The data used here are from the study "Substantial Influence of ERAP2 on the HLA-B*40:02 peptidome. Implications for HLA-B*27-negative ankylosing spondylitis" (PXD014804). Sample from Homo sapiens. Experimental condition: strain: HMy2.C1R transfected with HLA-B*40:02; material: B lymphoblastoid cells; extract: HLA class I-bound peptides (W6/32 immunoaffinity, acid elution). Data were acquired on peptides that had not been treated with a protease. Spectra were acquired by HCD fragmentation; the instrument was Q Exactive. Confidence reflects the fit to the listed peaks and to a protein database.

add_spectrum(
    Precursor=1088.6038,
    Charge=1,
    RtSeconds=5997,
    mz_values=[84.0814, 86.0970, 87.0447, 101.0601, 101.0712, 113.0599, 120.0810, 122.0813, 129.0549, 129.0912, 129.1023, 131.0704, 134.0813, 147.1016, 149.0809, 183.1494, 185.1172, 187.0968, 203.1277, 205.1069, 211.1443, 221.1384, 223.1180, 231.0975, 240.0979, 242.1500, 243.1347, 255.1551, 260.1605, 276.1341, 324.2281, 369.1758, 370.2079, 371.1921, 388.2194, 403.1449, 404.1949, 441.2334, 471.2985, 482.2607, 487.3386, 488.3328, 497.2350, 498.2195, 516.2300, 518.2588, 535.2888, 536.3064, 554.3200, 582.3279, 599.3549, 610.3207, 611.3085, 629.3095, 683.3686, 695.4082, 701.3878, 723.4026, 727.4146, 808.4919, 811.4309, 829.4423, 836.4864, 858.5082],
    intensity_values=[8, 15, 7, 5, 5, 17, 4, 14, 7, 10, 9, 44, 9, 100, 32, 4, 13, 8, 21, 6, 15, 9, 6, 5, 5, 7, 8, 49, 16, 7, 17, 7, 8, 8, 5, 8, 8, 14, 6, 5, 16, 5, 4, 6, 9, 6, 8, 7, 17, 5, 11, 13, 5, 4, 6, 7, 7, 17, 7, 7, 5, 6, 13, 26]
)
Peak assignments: y2 +QL (260.1605), y3 +Q (388.2194), y4 +F (535.2888), y7 +PLI (858.5082), b2 +TE (231.0975), b4 +PL (441.2334), b5 +I (554.3200), b6 +F (701.3878), b7 +Q (829.4423), y2-H2O (242.1500), y3-H2O (370.2079), y4-NH3 (518.2588), b5-H2O (536.3064), b7-H2O (811.4309), L/I immonium (86.0970), Q immonium (101.0712), F immonium (120.0810)
Proposed peptide: TEPLIFQQL
Confidence: 0.99
Formula: C51H81N11O15
Monoisotopic mass: 1087.5914 Da
Explained intensity: 21%
Organism: Homo sapiens
Neutral mass: 1087.597 Da